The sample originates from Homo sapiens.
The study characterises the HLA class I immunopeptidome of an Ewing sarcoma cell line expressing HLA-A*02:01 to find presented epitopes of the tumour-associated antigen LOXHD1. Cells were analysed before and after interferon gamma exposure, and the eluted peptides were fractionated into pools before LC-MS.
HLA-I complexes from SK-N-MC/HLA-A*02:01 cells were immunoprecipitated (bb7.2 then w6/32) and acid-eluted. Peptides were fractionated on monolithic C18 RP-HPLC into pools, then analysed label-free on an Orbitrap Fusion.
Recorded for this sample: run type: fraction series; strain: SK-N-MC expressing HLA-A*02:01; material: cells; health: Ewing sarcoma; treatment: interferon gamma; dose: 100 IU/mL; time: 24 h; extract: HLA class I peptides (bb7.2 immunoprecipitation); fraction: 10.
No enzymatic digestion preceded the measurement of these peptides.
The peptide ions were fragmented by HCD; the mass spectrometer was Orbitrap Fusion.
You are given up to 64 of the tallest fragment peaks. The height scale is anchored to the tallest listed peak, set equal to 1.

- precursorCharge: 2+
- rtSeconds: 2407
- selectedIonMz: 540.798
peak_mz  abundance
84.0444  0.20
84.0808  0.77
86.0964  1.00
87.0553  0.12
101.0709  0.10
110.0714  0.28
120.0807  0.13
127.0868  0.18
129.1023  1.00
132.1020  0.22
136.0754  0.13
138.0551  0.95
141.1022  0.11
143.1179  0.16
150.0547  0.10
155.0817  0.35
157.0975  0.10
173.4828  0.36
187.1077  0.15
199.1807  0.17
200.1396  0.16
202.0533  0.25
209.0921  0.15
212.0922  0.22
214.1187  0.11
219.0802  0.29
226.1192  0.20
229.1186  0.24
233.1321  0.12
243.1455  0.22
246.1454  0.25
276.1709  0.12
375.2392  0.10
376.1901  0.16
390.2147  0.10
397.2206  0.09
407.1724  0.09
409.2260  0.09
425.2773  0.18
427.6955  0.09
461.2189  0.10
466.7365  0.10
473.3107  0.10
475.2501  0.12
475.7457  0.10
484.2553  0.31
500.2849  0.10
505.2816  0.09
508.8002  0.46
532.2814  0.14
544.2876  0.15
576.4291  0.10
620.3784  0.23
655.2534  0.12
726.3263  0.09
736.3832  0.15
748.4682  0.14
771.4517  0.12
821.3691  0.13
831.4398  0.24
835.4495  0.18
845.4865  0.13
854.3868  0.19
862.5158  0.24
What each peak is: 132.10 y1, 246.15 y2, 473.31 y4, 620.38 y5, 748.47 y6, 862.52 y7, 505.28 y8(2+), 219.08 b2, 461.22 b4, 736.38 b6, 835.45 b7, 475.25 b8(2+), 229.12 y2-NH3, 845.49 y7-NH3, 155.08 b2-CH4SO, 397.22 b4-CH4SO, 544.29 b5-CH4SO, 771.45 b7-CH4SO, 409.23 b7-H2O(2+), 466.74 b8-NH3(2+), 508.80 prec-CH4SO(2+), 532.28 prec-NH3(2+), 375.24 int. FKV, 390.21 int. NKF, 84.08 imm K-NH3, 86.10 imm L/I, 87.06 imm N, 120.08 imm F
Putative peptide: AM(ox)NKFKVNL
Probability: 99%
PTMs: oxidation on M2 | Molecular formula: C48H81N13O13S | Theoretical neutral mass: 1079.5798 Da | Matched intensity: 46% | Cleavages seen: 8 of 8 | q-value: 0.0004 | From protein: DNA polymerase delta subunit 3 (POLD3, Q15054) | Organism: Homo sapiens | Precursor neutral mass: 1079.581 Da | Order not shown by the fragments: none